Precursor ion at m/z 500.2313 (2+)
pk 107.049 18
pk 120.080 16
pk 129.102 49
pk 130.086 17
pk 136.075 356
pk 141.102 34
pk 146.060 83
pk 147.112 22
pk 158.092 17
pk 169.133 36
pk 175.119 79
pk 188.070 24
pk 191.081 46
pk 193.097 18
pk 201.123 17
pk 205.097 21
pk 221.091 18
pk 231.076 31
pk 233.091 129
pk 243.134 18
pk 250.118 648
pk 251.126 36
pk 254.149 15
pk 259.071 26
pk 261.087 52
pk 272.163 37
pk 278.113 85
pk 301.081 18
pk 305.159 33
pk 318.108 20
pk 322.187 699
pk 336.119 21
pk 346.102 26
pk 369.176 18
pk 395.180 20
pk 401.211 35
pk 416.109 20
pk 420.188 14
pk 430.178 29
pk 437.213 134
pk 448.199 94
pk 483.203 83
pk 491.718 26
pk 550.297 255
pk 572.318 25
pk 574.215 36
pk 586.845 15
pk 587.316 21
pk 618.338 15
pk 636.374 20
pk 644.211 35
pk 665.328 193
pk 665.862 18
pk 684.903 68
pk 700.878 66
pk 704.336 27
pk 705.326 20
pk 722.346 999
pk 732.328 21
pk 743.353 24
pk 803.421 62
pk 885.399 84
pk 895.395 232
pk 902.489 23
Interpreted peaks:
175.119	y1 +R
322.187	y2 +F
437.213	y3 +D
550.297	y4 +L
665.328	y5 +D
722.346	y6 +G
278.113	b2 +NY
158.092	y1-17
305.159	y2-17
420.188	y3-17
704.336	y6-18
705.326	y6-17
261.087	b2-17
318.108	b3-17
250.118	a2
491.718	parent-17^2+
193.097	int(YG-28)
221.091	int(YG)
336.119	int(YGD)
120.080	immonium F
136.075	immonium Y
ID: NYGDLDFR [99%]
PTMs: none
Theoretical neutral mass: 998.4458 Da
Intensity explained: 68%
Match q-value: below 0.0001
From protein: UDP-N-acetylglucosamine--N-acetylmuramyl-(pentapeptide) pyrophosphoryl-undecaprenol N-acetylglucosamine transferase (murG, B2UPW1)
Protein's organism: Akkermansia muciniphila
Observed mass: 998.448 Da
Residues the ladder does not order: N1-Y2

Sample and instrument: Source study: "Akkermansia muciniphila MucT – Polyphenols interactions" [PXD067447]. The sample analysed here came from Akkermansia muciniphila ATCC BAA-835. enzyme=trypsin. Data were collected with HCD fragmentation on Orbitrap Exploris 480.